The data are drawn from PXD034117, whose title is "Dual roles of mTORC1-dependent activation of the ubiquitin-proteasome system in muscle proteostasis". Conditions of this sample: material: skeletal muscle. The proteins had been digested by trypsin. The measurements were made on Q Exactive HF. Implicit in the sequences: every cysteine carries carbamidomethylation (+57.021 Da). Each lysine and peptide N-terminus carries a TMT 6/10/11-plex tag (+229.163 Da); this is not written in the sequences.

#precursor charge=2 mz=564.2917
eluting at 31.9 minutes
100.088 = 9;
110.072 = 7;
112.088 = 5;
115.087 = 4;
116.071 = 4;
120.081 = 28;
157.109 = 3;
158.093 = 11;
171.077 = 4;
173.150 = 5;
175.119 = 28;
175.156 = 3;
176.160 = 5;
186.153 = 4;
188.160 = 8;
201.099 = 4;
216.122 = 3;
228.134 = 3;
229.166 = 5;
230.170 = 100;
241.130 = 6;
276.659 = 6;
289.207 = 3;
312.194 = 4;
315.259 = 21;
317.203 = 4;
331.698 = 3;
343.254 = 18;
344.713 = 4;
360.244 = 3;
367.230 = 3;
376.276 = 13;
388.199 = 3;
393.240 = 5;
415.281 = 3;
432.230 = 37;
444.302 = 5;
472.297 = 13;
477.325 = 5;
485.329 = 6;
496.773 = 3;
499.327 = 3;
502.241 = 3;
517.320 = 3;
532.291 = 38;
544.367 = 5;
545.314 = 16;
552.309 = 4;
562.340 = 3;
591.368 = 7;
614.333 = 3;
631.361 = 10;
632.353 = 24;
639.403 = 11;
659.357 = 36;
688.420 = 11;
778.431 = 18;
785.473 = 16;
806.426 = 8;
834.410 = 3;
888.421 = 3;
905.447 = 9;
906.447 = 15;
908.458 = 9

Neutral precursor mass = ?
M = (m/z − 1.00728) × 2 = 1126.569 Da.

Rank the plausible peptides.
SDLNFM(ox)R
Confidence: high, 99%
Not ruled out: none

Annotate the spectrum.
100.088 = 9 unassigned;
110.072 = 7 unassigned;
112.088 = 5 immonium R-NH3;
115.087 = 4 unassigned;
116.071 = 4 unassigned;
120.081 = 28 immonium F;
157.109 = 3 y1-H2O;
158.093 = 11 y1-NH3;
171.077 = 4 unassigned;
173.150 = 5 unassigned;
175.119 = 28 y1;
175.156 = 3 unassigned;
176.160 = 5 unassigned;
186.153 = 4 unassigned;
188.160 = 8 unassigned;
201.099 = 4 unassigned;
216.122 = 3 unassigned;
228.134 = 3 unassigned;
229.166 = 5 unassigned;
230.170 = 100 tag ion;
241.130 = 6 unassigned;
276.659 = 6 unassigned;
289.207 = 3 a1;
312.194 = 4 unassigned;
315.259 = 21 unassigned;
317.203 = 4 b1;
331.698 = 3 unassigned;
343.254 = 18 unassigned;
344.713 = 4 unassigned;
360.244 = 3 unassigned;
367.230 = 3 unassigned;
376.276 = 13 unassigned;
388.199 = 3 unassigned;
393.240 = 5 unassigned;
415.281 = 3 unassigned;
432.230 = 37 b2;
444.302 = 5 unassigned;
472.297 = 13 unassigned;
477.325 = 5 unassigned;
485.329 = 6 unassigned;
496.773 = 3 unassigned;
499.327 = 3 unassigned;
502.241 = 3 unassigned;
517.320 = 3 a3;
532.291 = 38 precursor-CH4SO^2+;
544.367 = 5 unassigned;
545.314 = 16 b3;
552.309 = 4 unassigned;
562.340 = 3 unassigned;
591.368 = 7 unassigned;
614.333 = 3 unassigned;
631.361 = 10 a4;
632.353 = 24 y5-CH4SO;
639.403 = 11 unassigned;
659.357 = 36 b4;
688.420 = 11 unassigned;
778.431 = 18 a5;
785.473 = 16 unassigned;
806.426 = 8 b5;
834.410 = 3 unassigned;
888.421 = 3 unassigned;
905.447 = 9 unassigned;
906.447 = 15 unassigned;
908.458 = 9 unassigned

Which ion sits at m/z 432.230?
The m/z 432.230 peak is b2, meaning the first 2 residues (SD), charge 1+.

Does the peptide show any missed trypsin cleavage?
Zero missed sites.

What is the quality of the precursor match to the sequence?
Computed m/z 564.2895, giving +4.0 ppm error.

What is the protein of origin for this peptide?
Nebulin-related-anchoring protein (Nrap, Q80XB4), residues 1168 to 1174.